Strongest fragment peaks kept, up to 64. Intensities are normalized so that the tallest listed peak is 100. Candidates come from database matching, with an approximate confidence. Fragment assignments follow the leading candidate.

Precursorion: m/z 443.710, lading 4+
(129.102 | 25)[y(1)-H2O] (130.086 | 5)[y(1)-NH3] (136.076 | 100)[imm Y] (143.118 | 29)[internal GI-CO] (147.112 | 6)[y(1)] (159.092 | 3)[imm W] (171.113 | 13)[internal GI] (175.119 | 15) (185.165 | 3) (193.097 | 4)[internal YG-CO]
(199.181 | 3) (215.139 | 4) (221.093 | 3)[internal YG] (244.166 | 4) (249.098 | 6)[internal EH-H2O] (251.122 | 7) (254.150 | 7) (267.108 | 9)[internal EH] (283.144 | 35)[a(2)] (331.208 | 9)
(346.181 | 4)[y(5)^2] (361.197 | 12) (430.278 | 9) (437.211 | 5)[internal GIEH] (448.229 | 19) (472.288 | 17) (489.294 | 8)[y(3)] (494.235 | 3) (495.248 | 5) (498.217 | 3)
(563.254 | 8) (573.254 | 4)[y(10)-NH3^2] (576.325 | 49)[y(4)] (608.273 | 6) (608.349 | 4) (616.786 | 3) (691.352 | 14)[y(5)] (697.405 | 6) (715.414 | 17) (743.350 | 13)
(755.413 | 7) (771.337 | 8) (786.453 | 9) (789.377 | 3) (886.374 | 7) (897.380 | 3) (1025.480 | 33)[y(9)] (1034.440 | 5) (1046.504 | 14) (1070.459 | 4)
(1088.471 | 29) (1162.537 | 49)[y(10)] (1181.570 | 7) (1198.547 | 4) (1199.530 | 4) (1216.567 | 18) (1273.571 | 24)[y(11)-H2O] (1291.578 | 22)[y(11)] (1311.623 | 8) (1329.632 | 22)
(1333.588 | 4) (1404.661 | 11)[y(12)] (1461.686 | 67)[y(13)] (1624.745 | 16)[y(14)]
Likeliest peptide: FYGIEHGGGYDSWRK
Reliability: firm, 99%
Other contenders: none
Modified residues: none; Theoretical neutral mass: 1770.8114 Da; Share of listed intensity explained: 62%; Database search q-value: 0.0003; Precursor neutral mass: 1770.811 Da

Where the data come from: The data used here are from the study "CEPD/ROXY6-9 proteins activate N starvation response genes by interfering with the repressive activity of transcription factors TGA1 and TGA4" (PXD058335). In terms of species, the sample is from Arabidopsis thaliana. Conditions of this sample: strain: Col-0; material: root; treatment: biotin 150 µM, 1 h; extract: streptavidin pull-down of biotinylated proteins. Peptides were produced with trypsin as the protease. Instrument: Q Exactive HF. Fragments with a clear isotope pattern were recalculated as singly charged ions.